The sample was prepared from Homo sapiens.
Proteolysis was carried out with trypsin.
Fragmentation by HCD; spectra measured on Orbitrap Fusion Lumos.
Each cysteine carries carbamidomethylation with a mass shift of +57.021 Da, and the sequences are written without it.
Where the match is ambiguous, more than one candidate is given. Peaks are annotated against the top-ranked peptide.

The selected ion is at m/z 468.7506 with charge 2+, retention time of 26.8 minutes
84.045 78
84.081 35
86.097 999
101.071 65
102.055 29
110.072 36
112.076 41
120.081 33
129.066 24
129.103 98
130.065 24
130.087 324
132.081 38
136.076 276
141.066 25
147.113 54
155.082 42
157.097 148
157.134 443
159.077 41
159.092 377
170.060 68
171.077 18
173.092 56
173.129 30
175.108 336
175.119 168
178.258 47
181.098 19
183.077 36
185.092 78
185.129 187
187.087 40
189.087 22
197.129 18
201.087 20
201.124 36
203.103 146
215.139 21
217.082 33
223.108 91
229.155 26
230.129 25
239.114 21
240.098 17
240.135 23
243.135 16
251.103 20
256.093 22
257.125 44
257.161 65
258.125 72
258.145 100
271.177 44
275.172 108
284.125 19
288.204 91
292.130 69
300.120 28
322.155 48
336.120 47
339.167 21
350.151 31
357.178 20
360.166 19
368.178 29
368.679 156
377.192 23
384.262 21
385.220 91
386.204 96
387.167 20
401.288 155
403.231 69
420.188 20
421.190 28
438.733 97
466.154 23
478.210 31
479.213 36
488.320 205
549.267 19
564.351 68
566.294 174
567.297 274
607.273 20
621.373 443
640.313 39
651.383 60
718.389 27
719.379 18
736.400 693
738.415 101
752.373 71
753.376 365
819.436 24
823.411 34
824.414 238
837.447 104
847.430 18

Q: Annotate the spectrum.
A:
  147.113 y1 +K
  275.172 y2 +Q
  403.231 y3 +Q
  566.294 y4 +Y
  752.373 y5 +W
  823.411 y6 +A
  185.129 b2 +LA
  129.103 y1-H2O
  130.087 y1-NH3
  257.161 y2-H2O
  258.145 y2-NH3
  385.220 y3-H2O
  386.204 y3-NH3
  549.267 y4-NH3
  368.178 y5-NH3^2
  157.134 a2
  420.188 YQQ internal
  421.190 AWY internal
  478.210 WYQ internal
  84.045 imm. Q-NH3
  84.081 imm. K-NH3
  86.097 imm. L/I
  101.071 imm. Q
  136.076 imm. Y
  159.092 imm. W

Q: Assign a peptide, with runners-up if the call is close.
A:
#1 LAWYQQK 99%